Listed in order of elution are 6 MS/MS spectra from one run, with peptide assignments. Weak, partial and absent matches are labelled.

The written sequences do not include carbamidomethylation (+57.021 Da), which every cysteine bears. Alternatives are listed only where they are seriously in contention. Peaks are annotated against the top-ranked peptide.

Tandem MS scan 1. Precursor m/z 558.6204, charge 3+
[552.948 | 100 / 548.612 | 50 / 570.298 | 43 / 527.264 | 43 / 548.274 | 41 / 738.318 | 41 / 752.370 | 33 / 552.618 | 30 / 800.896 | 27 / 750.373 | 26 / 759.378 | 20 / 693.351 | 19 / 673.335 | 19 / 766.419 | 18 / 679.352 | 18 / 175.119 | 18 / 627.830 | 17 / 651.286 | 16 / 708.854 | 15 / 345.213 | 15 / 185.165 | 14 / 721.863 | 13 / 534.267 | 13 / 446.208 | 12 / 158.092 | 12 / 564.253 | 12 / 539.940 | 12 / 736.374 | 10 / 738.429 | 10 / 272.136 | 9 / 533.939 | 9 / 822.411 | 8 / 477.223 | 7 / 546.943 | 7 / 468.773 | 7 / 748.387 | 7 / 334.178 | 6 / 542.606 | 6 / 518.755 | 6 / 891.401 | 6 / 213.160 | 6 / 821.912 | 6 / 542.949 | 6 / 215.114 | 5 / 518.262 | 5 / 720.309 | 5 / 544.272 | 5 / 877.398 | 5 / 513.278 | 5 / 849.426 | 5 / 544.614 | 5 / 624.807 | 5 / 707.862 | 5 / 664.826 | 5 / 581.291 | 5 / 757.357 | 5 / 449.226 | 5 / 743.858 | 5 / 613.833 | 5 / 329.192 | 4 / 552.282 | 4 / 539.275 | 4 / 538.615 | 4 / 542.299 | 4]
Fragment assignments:
- y1 +R, 175.12
- y5, 477.22
- y6 +S, 564.25
- y7 +S, 651.29
- y8 +S, 738.32
- y12^2+, 581.29
- y13^2+ +S, 624.81
- y14^2+ +P, 673.34
- y14^3+, 449.23
- y15^2+ +A, 708.85
- y16^2+ +S, 752.37
- b3 +R[Methyl]SA, 329.19
- b5 +PS, 513.28
- b6 +G, 570.30
- b7^2+ +P, 334.18
- b8 +V, 766.42
- b9^2+ +R[Methyl], 468.77
- b13^2+, 627.83
- b14^2+ +M, 693.35
- b15^2+ +G, 721.86
- b16^2+ +G, 750.37
- y1-NH3, 158.09
- y2-NH3, 215.11
- y3-NH3, 272.14
- y8-H2O, 720.31
- y9-NH3, 891.40
- y9-NH3^2+, 446.21
- y11-NH3^2+, 544.27
- y14-NH3^2+, 664.83
- y16-NH3^2+, 743.86
- b6-H2O, 552.28
- a8, 738.43
- p-H2O^3+, 552.62
- p-NH3^3+, 552.95
ID: R[Methyl]SAPSGPVR[Methyl]SSSGMGGR
Reliability: 0.85
Other possibilities: something else, 0.15
Bonds covered: 16 of 16 | Precursor neutral mass: 1672.839 Da

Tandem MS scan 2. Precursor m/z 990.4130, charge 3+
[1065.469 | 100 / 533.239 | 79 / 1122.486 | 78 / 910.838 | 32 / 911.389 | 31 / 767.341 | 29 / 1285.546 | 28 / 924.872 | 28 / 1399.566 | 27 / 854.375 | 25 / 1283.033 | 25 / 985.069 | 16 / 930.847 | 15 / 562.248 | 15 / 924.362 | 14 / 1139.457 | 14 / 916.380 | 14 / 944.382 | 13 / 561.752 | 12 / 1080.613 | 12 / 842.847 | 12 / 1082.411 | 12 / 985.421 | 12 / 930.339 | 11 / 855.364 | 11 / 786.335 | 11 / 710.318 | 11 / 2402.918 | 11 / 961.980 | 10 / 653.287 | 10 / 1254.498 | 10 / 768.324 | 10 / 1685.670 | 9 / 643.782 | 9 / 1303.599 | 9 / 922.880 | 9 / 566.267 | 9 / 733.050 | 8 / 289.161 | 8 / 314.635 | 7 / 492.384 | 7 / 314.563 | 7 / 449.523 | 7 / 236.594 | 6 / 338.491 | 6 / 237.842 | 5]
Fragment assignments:
- y3 +GGR, 289.16
- y6 +GGY, 566.27
- y8 +GS, 710.32
- y9 +G, 767.34
- y10 +S, 854.38
- y11 +G, 911.39
- y13 +PG, 1065.47
- y13^2+, 533.24
- y14 +G, 1122.49
- y14^2+, 561.75
- y15 +Y, 1285.55
- b11, 1082.41
- b12 +G, 1139.46
- b14 +PY, 1399.57
- b18^2+, 842.85
- b19^2+ +Y, 924.36
- b20-NH3^2+, 944.38
ID: SGN[Deamidated]FGGSRNM[Oxidation]GGPYGGGNYGPGGSGGSGGYGGR
Reliability: 0.45
Other possibilities: SGNFGGSRN[Deamidated]M[Oxidation]GGPYGGGNYGPGGSGGSGGYGGR, 0.30; something else, 0.25
Precursor neutral mass: 2968.217 Da

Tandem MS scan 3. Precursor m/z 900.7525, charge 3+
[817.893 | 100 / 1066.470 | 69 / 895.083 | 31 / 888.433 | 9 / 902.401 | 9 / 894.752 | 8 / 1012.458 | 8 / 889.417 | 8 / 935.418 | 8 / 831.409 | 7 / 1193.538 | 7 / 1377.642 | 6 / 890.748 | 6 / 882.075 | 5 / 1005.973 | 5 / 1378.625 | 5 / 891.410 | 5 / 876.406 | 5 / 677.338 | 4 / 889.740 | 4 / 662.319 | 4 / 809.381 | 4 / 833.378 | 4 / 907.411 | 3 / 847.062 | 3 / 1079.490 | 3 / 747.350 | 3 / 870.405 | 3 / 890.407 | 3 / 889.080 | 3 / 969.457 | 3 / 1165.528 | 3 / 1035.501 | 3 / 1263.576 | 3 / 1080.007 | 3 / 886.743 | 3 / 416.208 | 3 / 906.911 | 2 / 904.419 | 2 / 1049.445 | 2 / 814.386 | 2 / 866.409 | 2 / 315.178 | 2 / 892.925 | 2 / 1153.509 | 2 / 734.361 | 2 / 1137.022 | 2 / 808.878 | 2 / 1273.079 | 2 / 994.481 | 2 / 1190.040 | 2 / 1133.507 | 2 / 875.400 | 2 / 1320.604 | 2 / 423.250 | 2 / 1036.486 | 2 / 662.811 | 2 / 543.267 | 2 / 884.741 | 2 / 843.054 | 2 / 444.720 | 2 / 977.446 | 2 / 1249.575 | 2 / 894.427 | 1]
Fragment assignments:
- y6, 677.34
- y7 +G, 734.36
- y8 +P, 831.41
- y8^2+, 416.21
- y9 +G, 888.43
- y9^2+, 444.72
- y10 +F, 1035.50
- y13 +GGN, 1263.58
- y14 +G, 1320.60
- y15 +G, 1377.64
- y17^2+ +SR[Methyl], 817.89
- y18^2+ +D, 875.40
- y20^2+ +FG, 977.45
- y21^2+ +G, 1005.97
- y22^2+ +F, 1079.49
- y25^2+ +GGN, 1193.54
- b3 +SGR[Methyl], 315.18
- b6 +GGN, 543.27
- b8 +FG, 747.35
- b9 +F, 894.43
- b11 +GD, 1066.47
- b12 +S, 1153.51
- b13^2+ +R[Methyl], 662.32
- b18^2+, 833.38
- b19^2+ +F, 906.91
- b20^2+ +G, 935.42
- b22^2+ +PG, 1012.46
- b26^2+, 1190.04
- y8-NH3, 814.39
- y9-H2O, 870.41
- y17-H2O^2+, 808.88
- y17-NH3^2+, 809.38
- y18-H2O^2+, 866.41
- b9-H2O, 876.41
- b11-NH3, 1049.45
- p-H2O^3+, 894.75
- p-NH3^3+, 895.08
- b19^2+ isotope, 907.41
ID: SGR[Methyl]GGNFGFGDSR[Methyl]GGGGNFGPGPGSNFR
Reliability: 0.85
Other possibilities: something else, 0.15
Bonds covered: 17 of 27 | Precursor neutral mass: 2699.236 Da

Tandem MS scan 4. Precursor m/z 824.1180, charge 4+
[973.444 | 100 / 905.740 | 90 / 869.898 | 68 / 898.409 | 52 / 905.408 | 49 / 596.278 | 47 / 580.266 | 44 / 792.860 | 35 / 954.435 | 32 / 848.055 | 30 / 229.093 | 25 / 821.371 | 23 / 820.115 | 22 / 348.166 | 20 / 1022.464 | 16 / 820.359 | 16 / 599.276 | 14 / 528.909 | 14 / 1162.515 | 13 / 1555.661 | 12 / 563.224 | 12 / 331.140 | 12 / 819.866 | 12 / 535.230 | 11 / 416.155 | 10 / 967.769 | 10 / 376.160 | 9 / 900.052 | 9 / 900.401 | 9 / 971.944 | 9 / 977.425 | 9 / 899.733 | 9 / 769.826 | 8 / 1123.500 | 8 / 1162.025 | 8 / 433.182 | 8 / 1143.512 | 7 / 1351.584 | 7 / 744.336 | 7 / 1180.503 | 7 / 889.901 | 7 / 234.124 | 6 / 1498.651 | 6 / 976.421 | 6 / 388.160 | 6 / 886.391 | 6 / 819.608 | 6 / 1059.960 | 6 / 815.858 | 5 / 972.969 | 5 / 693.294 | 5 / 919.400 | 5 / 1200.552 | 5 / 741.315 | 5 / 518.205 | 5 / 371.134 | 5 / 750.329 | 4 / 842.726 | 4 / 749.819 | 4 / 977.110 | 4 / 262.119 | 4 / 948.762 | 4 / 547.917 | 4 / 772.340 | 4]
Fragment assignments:
- y6, 596.28
- y15^2+, 744.34
- y16^2+ +P, 792.86
- y16^3+, 528.91
- y17^2+ +G, 821.37
- y17^3+, 547.92
- y18^2+ +P, 869.90
- y18^3+, 580.27
- y19^2+ +G, 898.41
- y19^3+, 599.28
- y20^2+ +F, 971.94
- y27^3+, 848.06
- y28^3+ +D, 886.39
- y29^3+ +G, 905.41
- y30^3+ +F, 954.44
- y32^3+ +FG, 1022.46
- b3 +GGN, 229.09
- b4 +F, 376.16
- b5 +G, 433.18
- b12, 1123.50
- b13 +G, 1180.50
- b15 +GN, 1351.58
- b16 +F, 1498.65
- b16^2+, 749.82
- b17 +G, 1555.66
- b29^3+, 900.05
- b31^3+ +GY, 973.44
- y7-H2O, 693.29
- y19-NH3^2+, 889.90
- b5-NH3, 416.16
- b6-NH3, 563.22
- b13-H2O, 1162.52
- b16-NH3^2+, 741.32
- b17-NH3^2+, 769.83
- a4, 348.17
- p-H2O^4+, 819.61
- p-NH3^4+, 819.87
- internal NF-CO, 234.12
- internal NF, 262.12
- p-NH3^4+ isotope, 820.12
- p-NH3^4+ 2nd isotope, 820.36
- y29^3+ isotope, 905.74
ID: GGNFGFGDSR[Methyl]GGGGNFGPGPGSNFR[Methyl]GGSDGYGSGR
Reliability: 0.35
Other possibilities: something else, 0.65
Precursor neutral mass: 3292.443 Da

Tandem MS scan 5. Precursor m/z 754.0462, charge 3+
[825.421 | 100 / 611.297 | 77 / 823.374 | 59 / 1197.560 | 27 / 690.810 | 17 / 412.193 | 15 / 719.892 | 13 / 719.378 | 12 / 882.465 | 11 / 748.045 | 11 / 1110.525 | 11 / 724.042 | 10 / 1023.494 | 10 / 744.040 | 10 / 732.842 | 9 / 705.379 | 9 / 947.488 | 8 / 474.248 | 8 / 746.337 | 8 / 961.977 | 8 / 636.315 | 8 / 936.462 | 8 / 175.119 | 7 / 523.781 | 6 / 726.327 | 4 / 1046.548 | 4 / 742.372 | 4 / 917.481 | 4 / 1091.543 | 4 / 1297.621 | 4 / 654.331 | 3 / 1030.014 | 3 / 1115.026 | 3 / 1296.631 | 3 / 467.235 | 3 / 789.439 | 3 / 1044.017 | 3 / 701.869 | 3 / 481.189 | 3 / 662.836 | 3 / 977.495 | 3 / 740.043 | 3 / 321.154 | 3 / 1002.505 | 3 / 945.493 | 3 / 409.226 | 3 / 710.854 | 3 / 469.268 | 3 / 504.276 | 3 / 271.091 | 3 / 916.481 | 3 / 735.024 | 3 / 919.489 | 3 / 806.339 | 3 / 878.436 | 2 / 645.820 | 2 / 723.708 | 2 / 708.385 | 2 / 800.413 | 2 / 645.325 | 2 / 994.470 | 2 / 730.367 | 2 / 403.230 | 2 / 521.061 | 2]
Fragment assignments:
- y1 +R, 175.12
- y4 +ICY, 611.30
- y5 +D, 726.33
- y6 +P, 823.37
- y6^2+, 412.19
- y7 +L, 936.46
- y8 +S, 1023.49
- y9 +S, 1110.53
- y10 +S, 1197.56
- y11 +V, 1296.63
- b7^2+, 409.23
- b12^2+, 662.84
- b13^2+ +L, 719.38
- b15^2+ +PD, 825.42
- b17^2+ +IC, 961.98
- y2-NH3, 321.15
- y3-NH3, 481.19
- y6-NH3, 806.34
- b7-NH3, 800.41
- b8-NH3, 947.49
- b8-NH3^2+, 474.25
- b9-NH3, 1046.55
- b9-NH3^2+, 523.78
- b12-NH3^2+, 654.33
- p-H2O^3+, 748.05
ID: SR[Dimethyl]GRGFQFVSSSLPDICYR
Reliability: 0.40
Other possibilities: SRGR[Dimethyl]GFQFVSSSLPDICYR, 0.40; something else, 0.20
Precursor neutral mass: 2259.117 Da

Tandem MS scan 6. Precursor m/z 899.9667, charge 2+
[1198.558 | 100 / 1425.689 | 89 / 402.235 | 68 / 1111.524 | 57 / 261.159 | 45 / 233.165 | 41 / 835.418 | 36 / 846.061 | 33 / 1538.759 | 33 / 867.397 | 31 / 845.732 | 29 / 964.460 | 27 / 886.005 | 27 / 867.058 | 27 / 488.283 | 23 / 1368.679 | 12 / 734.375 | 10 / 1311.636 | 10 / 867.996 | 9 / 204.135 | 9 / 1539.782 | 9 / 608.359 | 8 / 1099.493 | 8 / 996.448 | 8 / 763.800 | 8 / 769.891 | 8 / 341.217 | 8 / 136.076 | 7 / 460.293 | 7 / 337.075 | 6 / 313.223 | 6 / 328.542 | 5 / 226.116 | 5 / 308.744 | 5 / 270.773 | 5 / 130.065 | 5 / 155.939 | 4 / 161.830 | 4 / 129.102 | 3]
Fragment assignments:
- y6, 734.38
- y7 +T, 835.42
- y8 +E, 964.46
- y9 +F, 1111.52
- y10 +S, 1198.56
- y11 +L, 1311.64
- y12 +G, 1368.68
- y13 +G, 1425.69
- y14 +I, 1538.76
- y14^2+, 769.89
- b2 +LF, 261.16
- b5 +IGG, 488.28
- a2, 233.17
- a5, 460.29
- internal IGGL, 341.22
ID: LFIGGLSFETTEESLR
Reliability: 0.85
Other possibilities: something else, 0.15
Bonds covered: 9 of 15 | Precursor neutral mass: 1797.919 Da

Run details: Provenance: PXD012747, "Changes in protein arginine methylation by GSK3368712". Sample: Homo sapiens. Digest: trypsin. Fragmented by HCD.